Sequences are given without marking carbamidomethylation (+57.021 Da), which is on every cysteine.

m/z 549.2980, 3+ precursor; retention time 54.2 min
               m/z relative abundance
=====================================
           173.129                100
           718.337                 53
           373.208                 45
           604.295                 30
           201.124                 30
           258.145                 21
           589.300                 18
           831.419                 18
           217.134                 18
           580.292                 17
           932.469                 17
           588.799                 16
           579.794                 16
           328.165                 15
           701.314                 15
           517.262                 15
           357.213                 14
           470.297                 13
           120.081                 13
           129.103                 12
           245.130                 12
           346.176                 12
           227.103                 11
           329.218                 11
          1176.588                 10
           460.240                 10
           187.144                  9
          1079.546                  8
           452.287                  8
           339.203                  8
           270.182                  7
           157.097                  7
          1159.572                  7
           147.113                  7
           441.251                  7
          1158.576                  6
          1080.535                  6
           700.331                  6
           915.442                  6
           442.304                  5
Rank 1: SLGVLPFTLNSGSPEK, probability 99%
Molecular formula: C74H120N18O24
Share of listed intensity explained: 97%
Cleavages seen: 13 of 15
Species: Homo sapiens
Peak annotations: 120.08 = immonium F, 129.10 = y(1)-H2O, 147.11 = y(1), 157.10 = internal-GV, 173.13 = a(2), 201.12 = b(2), 217.13 = internal-PF-CO, 227.10 = internal-PE, 245.13 = internal-PF, 258.15 = b(3), 270.18 = internal-LGV, 328.17 = internal-PFT-H2O, 329.22 = a(4), 339.20 = b(4)-H2O, 346.18 = internal-PFT, 357.21 = b(4), 373.21 = y(3), 442.30 = a(5), 452.29 = b(5)-H2O, 460.24 = y(4), 470.30 = b(5), 517.26 = y(5), 579.79 = y(11)-H2O^2, 580.29 = y(11)-H2O^2 M+1, 588.80 = y(11)^2, 589.30 = y(11)^2 M+1, 604.30 = y(6), 700.33 = y(7)-H2O, 701.31 = y(7)-NH3, 718.34 = y(7), 831.42 = y(8), 915.44 = y(9)-NH3, 932.47 = y(9), 1079.55 = y(10), 1158.58 = y(11)-H2O, 1159.57 = y(11)-NH3, 1176.59 = y(11)

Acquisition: Origin (species): Homo sapiens. Digested with trypsin. Spectra were acquired by HCD fragmentation.